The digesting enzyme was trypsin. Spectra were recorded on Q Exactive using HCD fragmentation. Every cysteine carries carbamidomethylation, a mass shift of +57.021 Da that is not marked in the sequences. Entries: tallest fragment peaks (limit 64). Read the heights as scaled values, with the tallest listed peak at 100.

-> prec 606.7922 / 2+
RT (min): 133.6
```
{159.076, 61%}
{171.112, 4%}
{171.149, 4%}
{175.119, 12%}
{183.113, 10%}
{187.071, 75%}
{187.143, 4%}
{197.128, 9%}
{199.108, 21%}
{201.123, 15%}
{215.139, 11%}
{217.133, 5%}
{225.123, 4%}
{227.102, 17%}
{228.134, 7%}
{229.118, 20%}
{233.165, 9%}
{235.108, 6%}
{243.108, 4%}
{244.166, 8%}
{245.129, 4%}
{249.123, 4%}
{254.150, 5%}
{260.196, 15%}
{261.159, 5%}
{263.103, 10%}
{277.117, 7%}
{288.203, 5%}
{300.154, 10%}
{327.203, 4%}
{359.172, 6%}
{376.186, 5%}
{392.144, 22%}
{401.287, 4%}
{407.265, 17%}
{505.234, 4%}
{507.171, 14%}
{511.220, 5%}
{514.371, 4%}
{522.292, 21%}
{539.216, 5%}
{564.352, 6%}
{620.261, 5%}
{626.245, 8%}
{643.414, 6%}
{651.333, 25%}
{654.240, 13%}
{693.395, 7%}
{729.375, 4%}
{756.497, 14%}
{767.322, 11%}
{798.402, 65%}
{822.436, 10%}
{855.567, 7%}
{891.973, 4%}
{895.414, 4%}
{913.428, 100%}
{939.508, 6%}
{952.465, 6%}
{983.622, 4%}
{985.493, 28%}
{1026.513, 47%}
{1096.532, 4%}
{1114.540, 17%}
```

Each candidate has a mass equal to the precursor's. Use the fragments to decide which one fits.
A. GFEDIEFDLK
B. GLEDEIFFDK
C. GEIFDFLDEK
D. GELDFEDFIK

Selected: D, GELDFEDFIK. Count of matched b and y ions: 3 for A, 4 for B, 5 for C and 9 for D.

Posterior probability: 99%
Matched peaks:
159.076: a2
187.071: b2
201.123: int LD-CO
229.118: int LD
233.165: int FI-CO
235.108: int DF-CO
249.123: int FE-CO
260.196: y2
261.159: int FI
263.103: int DF
277.117: int FE
300.154: b3
376.186: int LDF
392.144: int DFE
407.265: y3
507.171: int DFED
522.292: y4
539.216: int FEDF
651.333: y5
798.402: y6
895.414: y7-H2O
913.428: y7
1026.513: y8